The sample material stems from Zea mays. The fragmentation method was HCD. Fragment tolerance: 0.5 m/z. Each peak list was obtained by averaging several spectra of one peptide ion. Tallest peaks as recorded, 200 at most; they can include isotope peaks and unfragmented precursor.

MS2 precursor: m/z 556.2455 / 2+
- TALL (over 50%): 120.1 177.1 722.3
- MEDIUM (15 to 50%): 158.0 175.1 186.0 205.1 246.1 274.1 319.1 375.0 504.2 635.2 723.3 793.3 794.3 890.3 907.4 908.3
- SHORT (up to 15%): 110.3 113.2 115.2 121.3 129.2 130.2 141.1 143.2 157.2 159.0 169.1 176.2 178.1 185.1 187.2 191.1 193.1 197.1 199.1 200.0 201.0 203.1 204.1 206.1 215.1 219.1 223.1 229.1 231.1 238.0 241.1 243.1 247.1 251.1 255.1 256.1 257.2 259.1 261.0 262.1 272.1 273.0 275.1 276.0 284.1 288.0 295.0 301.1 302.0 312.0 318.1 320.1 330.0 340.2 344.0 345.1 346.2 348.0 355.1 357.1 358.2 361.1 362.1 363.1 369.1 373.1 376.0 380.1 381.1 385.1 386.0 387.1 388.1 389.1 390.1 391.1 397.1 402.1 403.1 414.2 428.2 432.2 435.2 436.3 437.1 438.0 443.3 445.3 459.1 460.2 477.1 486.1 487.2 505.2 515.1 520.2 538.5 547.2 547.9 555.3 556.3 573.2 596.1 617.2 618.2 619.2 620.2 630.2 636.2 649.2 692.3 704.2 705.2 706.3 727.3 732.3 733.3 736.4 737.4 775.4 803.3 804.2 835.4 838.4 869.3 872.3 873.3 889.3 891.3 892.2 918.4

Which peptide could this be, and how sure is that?
GFNASMEEAR
Posterior probability: 99%
Next best: none found

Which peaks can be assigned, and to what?
  120.1 immonium F
  158.0 y(1)-17
  175.1 y(1)
  177.1 a(2)
  205.1 b(2)
  246.1 y(2)
  301.1 b(3)-18
  302.0 b(3)-17
  319.1 b(3)
  362.1 a(4) or y(6)^2
  373.1 b(4)-17
  375.0 y(3)
  376.0 y(3)+i
  390.1 b(4)
  391.1 b(4)+i
  459.1 b(5)-18
  477.1 b(5)
  486.1 y(4)-18
  487.2 y(4)-17
  504.2 y(4)
  505.2 y(4)+i
  617.2 y(5)-18
  618.2 y(5)-17
  635.2 y(5)
  636.2 y(5)+i
  704.2 y(6)-18
  722.3 y(6)
  723.3 y(6)+i
  793.3 y(7)
  794.3 y(7)+i
  889.3 y(8)-18
  890.3 y(8)-17
  891.3 y(8)-17+i
  907.4 y(8)
  908.3 y(8)+i